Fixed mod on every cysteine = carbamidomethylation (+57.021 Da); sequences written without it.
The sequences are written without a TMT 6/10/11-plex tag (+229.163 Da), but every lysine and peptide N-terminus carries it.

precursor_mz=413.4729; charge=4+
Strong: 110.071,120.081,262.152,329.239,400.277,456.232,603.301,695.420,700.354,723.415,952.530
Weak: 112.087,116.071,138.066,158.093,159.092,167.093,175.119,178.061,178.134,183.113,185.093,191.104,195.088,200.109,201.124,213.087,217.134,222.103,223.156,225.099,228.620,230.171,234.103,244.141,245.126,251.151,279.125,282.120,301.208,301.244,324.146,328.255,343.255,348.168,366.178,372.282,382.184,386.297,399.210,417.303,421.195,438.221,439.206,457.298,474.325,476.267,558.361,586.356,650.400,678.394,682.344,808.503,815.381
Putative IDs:
1) VAWHIDPFGHSR	0.99
Theoretical neutral mass: 1649.8629 Da; Mass error: -0.3 ppm; Matched intensity: 81%; Cleavages seen: 11 of 11; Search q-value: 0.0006; Protein: Lysosomal alpha-mannosidase (MAN2B1, O00754); Location: 191-202; Taxon: Homo sapiens
Explained peaks: {"immonium H": 110.07, "immonium R-NH3": 112.09, "immonium F": 120.08, "y1-NH3": 158.09, "immonium W": 159.09, "int(GH-CO)": 167.09, "y1": 175.12, "int(DP-CO)": 185.09, "y3-H2O++": 191.10, "int(GH)": 195.09, "y3++": 200.11, "int(DP)": 213.09, "int(HI-CO)": 223.16, "int(HS)": 225.10, "y4++": 228.62, "cleaved tag": 230.17, "y2-H2O": 244.14, "y2-NH3": 245.13, "int(HI)": 251.15, "y2": 262.15, "int(GHS)": 282.12, "a1": 301.24, "int(WH)": 324.15, "b1": 329.24, "int(HID)": 366.18, "a2": 372.28, "y3-NH3": 382.18, "y3": 399.21, "b2": 400.28, "y4-H2O": 438.22, "y4-NH3": 439.21, "y4": 456.23, "b6++": 476.27, "a3": 558.36, "b3": 586.36, "y5": 603.30, "y6-H2O": 682.34, "a4": 695.42, "y6": 700.35, "b4": 723.42, "y7": 815.38}

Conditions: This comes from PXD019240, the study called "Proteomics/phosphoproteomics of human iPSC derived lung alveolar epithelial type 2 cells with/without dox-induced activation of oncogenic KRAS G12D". Sample organism: Homo sapiens. Enzyme used for proteolysis: trypsin. Data were collected on Q Exactive HF-X. The peak lists were processed by MaxQuant, which moves fragments of known charge to their 1+ m/z.